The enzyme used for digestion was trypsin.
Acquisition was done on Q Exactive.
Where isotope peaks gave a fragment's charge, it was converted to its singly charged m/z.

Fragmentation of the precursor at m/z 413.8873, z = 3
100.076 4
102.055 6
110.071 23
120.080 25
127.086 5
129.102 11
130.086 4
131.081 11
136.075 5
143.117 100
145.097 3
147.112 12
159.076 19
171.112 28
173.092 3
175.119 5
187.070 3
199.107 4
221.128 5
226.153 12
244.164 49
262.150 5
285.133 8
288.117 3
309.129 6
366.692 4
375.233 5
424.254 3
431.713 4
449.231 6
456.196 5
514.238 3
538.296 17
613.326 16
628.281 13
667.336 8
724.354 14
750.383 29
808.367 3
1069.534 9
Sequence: AVATFHGNPTPK
Probability correct: 99%
Molecular formula: C56H86N16O16 | Monoisotopic mass: 1238.6408 Da | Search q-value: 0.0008 | Observed mass: 1238.640 Da | Order not shown by the fragments: A1-V2, A3-T4, G7-T10
Assigned peaks: a2 = 143.117, y2 = 244.164, y7 = 750.383, b2 = 171.112, imm F = 120.080, imm H = 110.071, y5-H2O = 538.296, y6 = 613.326, y1 = 147.112, y2-H2O = 226.153, y1-H2O = 129.102, y10 = 1069.534, internal FH = 285.133, y8^2+ = 449.231, internal HGN = 309.129, internal FHGN = 456.196, internal PT = 199.107, y1-NH3 = 130.086, y7-H2O^2+ = 366.692, y4-H2O = 424.254, internal AT-CO = 145.097, internal AT = 173.092